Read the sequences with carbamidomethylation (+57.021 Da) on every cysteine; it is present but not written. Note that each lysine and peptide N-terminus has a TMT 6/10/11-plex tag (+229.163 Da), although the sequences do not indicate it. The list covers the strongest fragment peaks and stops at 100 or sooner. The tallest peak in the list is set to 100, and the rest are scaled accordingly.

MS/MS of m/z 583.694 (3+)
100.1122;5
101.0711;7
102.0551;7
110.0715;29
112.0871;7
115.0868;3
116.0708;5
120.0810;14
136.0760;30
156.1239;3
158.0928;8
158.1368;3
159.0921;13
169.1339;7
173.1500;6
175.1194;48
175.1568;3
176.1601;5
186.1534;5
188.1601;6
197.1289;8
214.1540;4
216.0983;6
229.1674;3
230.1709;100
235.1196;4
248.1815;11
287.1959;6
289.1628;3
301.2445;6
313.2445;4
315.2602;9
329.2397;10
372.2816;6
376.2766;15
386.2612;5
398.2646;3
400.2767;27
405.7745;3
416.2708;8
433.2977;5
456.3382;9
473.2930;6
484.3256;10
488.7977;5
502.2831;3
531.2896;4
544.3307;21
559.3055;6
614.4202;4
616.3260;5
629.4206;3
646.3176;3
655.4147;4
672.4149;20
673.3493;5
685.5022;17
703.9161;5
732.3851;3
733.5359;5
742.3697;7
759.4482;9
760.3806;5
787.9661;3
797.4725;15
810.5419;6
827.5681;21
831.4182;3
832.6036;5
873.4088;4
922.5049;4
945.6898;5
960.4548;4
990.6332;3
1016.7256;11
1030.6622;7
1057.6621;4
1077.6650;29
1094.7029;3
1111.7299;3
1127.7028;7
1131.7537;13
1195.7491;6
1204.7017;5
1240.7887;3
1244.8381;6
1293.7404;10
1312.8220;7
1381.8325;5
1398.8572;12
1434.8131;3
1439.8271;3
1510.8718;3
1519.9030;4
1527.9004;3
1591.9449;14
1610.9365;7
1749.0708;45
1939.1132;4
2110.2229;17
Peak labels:
* 175.1194 = y1
* 827.5681 = y5
* 990.6332 = y6
* 1077.6650 = y7
* 1293.7404 = y9
* 703.9161 = y10²⁺
* 456.3382 = b2
* 672.4149 = b4
* 759.4482 = b5
* 922.5049 = b6
* 158.0928 = y1-NH3
* 614.4202 = y3-NH3
* 810.5419 = y5-NH3
* 405.7745 = y5-NH3²⁺
* 315.2602 = a1
* 1749.0708 = parent
* 112.0871 = immonium R-NH3
* 136.0760 = immonium Y
* 230.1709 = whole tag
Call: LITDSYPVVKR
Estimated confidence: 99%
Mods: only the fixed ones; Formula: C75[13C]8H139N17[15N]2O21; Backbone bonds with an ion: 6 of 10; Source protein: DNA polymerase delta subunit 4 (POLD4, Q9HCU8); Protein positions: 6-16; Precursor neutral mass: 1748.060 Da

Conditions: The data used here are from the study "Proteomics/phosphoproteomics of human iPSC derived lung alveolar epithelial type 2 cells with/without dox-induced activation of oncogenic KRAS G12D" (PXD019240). The sample under study is from Homo sapiens. The digesting enzyme was trypsin. The instrument used was Q Exactive HF-X. The peak lists were processed by MaxQuant, which moves fragments of known charge to their 1+ m/z.